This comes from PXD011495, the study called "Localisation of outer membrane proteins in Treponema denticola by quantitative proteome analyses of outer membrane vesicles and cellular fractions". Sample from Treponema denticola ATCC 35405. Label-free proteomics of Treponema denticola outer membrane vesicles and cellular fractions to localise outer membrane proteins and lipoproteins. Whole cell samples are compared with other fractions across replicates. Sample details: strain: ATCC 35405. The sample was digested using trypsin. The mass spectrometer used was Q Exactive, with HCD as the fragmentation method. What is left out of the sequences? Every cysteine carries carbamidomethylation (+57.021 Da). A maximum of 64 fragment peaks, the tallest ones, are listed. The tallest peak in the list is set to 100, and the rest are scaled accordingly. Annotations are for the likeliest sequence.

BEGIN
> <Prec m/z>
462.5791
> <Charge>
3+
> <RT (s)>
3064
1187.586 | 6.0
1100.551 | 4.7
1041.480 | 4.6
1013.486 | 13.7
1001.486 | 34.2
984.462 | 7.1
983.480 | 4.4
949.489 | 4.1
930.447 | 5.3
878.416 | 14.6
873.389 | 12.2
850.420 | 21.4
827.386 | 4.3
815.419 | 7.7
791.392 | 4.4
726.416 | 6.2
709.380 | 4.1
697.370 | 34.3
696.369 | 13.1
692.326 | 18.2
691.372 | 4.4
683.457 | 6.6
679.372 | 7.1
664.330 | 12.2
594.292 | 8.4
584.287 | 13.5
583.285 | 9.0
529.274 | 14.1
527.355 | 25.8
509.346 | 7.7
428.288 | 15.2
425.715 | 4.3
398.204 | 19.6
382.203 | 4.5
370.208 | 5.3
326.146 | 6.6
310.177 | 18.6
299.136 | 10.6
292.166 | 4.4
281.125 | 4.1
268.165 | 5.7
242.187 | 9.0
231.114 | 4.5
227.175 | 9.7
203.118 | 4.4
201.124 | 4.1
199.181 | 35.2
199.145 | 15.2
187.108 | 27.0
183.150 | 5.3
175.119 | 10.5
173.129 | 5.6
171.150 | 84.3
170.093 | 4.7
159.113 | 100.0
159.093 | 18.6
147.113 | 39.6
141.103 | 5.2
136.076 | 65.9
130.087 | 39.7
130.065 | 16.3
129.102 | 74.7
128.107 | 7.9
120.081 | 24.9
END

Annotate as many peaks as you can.
y1 (147.113); y2 (310.177); y5 (815.419); y6 (930.447); y7 (1001.486); y8 (1100.551); y9 (1187.586); y9^2+ (594.292); b2 (199.145); y1-H2O (129.102); y1-NH3 (130.087); y2-H2O (292.166); y7-H2O (983.480); y7-NH3 (984.462); b3-H2O (268.165); a2 (171.150); imm(Y) (136.076); imm(W) (159.093)

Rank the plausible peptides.
VVSVADRYWYK
Certainty: secure, 99%
Competing matches: none

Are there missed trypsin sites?
The peptide has 1, after R7.

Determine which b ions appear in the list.
b2.